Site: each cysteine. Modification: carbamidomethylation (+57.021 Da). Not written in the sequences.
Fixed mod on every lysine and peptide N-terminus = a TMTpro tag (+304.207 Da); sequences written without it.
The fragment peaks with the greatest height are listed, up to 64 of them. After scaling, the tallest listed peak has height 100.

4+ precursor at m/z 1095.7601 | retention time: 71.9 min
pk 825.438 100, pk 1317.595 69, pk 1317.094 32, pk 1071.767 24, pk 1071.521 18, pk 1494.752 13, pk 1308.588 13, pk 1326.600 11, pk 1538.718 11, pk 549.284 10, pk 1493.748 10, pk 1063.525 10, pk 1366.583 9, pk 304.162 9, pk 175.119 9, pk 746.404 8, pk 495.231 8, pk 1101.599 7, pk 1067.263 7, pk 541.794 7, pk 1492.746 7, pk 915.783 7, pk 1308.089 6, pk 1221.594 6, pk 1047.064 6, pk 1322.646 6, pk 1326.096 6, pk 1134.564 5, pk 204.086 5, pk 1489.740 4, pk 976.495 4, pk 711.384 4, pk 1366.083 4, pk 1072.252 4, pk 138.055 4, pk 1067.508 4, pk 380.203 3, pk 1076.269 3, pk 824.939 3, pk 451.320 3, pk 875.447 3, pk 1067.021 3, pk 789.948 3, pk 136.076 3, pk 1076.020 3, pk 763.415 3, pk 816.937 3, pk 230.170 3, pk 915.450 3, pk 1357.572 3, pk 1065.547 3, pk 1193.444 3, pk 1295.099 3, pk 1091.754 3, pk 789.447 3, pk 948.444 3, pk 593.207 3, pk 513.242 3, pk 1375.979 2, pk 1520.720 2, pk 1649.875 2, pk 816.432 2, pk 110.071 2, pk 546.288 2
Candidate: EDITYRLPELDPRGS(ph)DEENLDSETSASTESLLEER
Match confidence: 0.75
Other possibilities: EDITYRLPELDPRGSDEENLDS(ph)ETSASTESLLEER (0.15)
Protein match: Unconventional myosin-IXb (MYO9B, Q13459)
Position in protein: 1978-2012
Assigned peaks (first sequence):
ion	m/z
b11^2	825.44
y24-98^2 13C	1317.60
y24-98^2	1317.09
y14	1538.72
b2	549.28
y9	1063.53
y24^2 13C	1366.58
y2	304.16
y1	175.12
y6	746.40
b6^2	541.79
y11	1221.59
y12	1322.65
y10	1134.56
y8	976.50
b9^2	711.38
y24^2	1366.08
y7	875.45
imm. Y	136.08
b4	763.42
b11-18^2 13C	816.94
y24-17^2	1357.57
b6-17	1065.55
PRGS(ph)D internal	593.21
y14-18	1520.72
b11	1649.88
b11-18^2	816.43
y4	546.29

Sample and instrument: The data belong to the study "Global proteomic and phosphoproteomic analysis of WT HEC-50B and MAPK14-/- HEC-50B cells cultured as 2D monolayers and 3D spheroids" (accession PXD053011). The sample derives from Homo sapiens. Sample conditions: strain: HEC-50B; material: cells; time: 12 days culture; extract: phosphopeptides (Fe-NTA enrichment); mixed conditions: wild type and MAPK14 knockout, 2D monolayer and 3D spheroid; fraction: 4. Protease used: trypsin. Peptides were fragmented with HCD and the spectra were recorded on Orbitrap Exploris 480.